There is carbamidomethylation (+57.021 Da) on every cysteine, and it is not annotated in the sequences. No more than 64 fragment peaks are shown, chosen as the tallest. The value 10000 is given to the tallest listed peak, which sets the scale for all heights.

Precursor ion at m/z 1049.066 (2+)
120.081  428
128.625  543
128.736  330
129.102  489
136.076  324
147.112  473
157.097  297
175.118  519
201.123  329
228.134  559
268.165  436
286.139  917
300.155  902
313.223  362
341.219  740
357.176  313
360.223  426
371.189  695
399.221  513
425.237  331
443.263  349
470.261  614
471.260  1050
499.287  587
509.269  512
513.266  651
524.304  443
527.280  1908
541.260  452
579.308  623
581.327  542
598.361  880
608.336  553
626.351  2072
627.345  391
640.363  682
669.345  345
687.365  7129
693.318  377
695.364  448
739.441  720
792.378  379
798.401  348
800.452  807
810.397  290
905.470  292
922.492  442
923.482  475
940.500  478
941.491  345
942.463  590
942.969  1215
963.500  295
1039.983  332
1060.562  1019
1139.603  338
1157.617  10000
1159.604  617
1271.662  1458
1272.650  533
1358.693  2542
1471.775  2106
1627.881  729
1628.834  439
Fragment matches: 147.112 -> y1; 360.223 -> y3; 687.365 -> y6; 800.452 -> y7; 963.500 -> y8; 1060.562 -> y9; 1157.617 -> y10; 579.308 -> y10(2+); 1271.662 -> y11; 1358.693 -> y12; 1471.775 -> y13; 1627.881 -> y15; 157.097 -> b2; 286.139 -> b3; 399.221 -> b4; 470.261 -> b5; 527.280 -> b6; 626.351 -> b7; 739.441 -> b8; 940.500 -> b10; 471.260 -> y4-H2O; 669.345 -> y6-H2O; 1139.603 -> y10-H2O; 509.269 -> b6-H2O; 608.336 -> b7-H2O; 922.492 -> b10-H2O; 923.482 -> b10-NH3; 129.102 -> a2; 499.287 -> a6; 201.123 -> IS internal; 228.134 -> AGV internal; 300.155 -> GEL internal; 341.219 -> LAGV internal; 371.189 -> GELA internal; 541.260 -> PTENV internal; 136.076 -> Imm-Y
Rank 1: VGELAGVISNPPYIPTENVK (prob. 0.99)
Mods: none; Elemental formula: C95H153N23O30; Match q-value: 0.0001; Protein: Methyltransferase small domain-containing protein (AXG93_167s1300, A0A176WNH0); Protein's organism: Marchantia polymorpha; Residues the ladder does not order: V1-G2, P15-E17, N18-V19

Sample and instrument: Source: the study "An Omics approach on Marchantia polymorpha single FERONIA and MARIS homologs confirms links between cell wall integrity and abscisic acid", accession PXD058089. Taxon: Marchantia polymorpha. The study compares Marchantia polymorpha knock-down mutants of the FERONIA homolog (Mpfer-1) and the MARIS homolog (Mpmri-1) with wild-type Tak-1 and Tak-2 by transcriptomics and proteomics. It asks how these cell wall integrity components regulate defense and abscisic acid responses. Sample details: run type: fraction series; material: thallus with rhizoids; pooled conditions: Tak-1, Tak-2, Mpfer-1, Mpmri-1; extract: strong cation exchange fractionation; fraction: SCX fraction 5. The sample was digested using trypsin. Peptides were fragmented with HCD and the spectra were recorded on Q Exactive Plus.